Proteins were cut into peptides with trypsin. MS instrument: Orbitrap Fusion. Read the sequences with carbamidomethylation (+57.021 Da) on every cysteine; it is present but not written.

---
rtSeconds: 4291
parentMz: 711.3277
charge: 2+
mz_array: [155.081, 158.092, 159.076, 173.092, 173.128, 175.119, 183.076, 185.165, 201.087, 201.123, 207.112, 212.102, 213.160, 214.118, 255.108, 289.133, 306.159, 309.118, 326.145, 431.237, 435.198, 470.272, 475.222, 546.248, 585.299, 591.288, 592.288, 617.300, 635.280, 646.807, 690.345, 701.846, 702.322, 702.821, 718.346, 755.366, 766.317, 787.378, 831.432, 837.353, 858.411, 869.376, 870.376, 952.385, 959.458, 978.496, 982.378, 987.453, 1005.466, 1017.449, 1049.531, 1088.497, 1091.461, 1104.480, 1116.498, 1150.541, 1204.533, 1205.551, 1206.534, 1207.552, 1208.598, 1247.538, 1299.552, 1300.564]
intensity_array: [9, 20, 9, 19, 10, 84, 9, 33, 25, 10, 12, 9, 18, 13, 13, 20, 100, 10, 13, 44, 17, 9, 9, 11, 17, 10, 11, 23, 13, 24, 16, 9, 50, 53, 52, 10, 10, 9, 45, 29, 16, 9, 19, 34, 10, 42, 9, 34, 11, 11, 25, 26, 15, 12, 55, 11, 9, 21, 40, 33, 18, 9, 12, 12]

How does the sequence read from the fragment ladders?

The precursor appears at m/z 711.3277 with charge 2+; its neutral mass is 1420.641 Da.

y-ion series, C-terminus onward, starting at 19.018 (water plus a proton):
y1 175.119: +156.101 = R
y2 306.159: +131.040 = M
y3 435.198: +129.039 = E
y5 635.280: +200.082 = a gap consistent with A + E
y6 766.317: +131.037 = M
y7 837.353: +71.036 = A
y8 952.385: +115.032 = D
Step from the last y ion to MH+: 469.26 = an open gap

Series: b; read from: N-terminus; start: a proton (1.007):
b2 201.087: +200.080 = a gap consistent with A + E
b4 470.272: +269.185 = a gap consistent with L/I + R
b5 585.299: +115.027 = D
b7 787.378: +202.079 = a gap consistent with A + M, or T + T
b8 858.411: +71.033 = A
b9 987.453: +129.042 = E
b10 1116.498: +129.045 = E
b11 1247.538: +131.040 = M
Interval from the last b ion to the full peptide (MH+ less H2O): 156.10 = R

Together the steps give [200.080 Da][269.185 Da]DAMAEEMR, with each open stretch written as its mass.

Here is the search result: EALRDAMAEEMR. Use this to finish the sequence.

- EA: calculated 200.080, observed 200.080
- LR: calculated 269.185, observed 269.185
Its calculated mass is 1420.644 Da, and the precursor gives 1420.641.

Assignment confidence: 0.99
Interpreted peaks:
175.119: y1+
306.159: y2+
435.198: y3+
635.280: y5+
766.317: y6+
837.353: y7+
952.385: y8+
646.807: y11++
201.087: b2+
470.272: b4+
585.299: b5+
787.378: b7+
858.411: b8+
987.453: b9+
1116.498: b10+
1247.538: b11+
158.092: y1-NH3+
289.133: y2-NH3+
1091.461: y9-NH3+
1204.533: y10-NH3+
183.076: b2-H2O+
173.092: a2+
959.458: a9+
1088.497: a10+
702.322: precursor-H2O++
702.821: precursor-NH3++
Probably co-isolated: VNGTAFLTADGQAR, charge 2, m/z 710.86; its peaks: b2+ 214.118, y4+ 431.237, y6+ 617.300, y7+ 718.346, y8+ 831.432, y9+ 978.496, y10+ 1049.531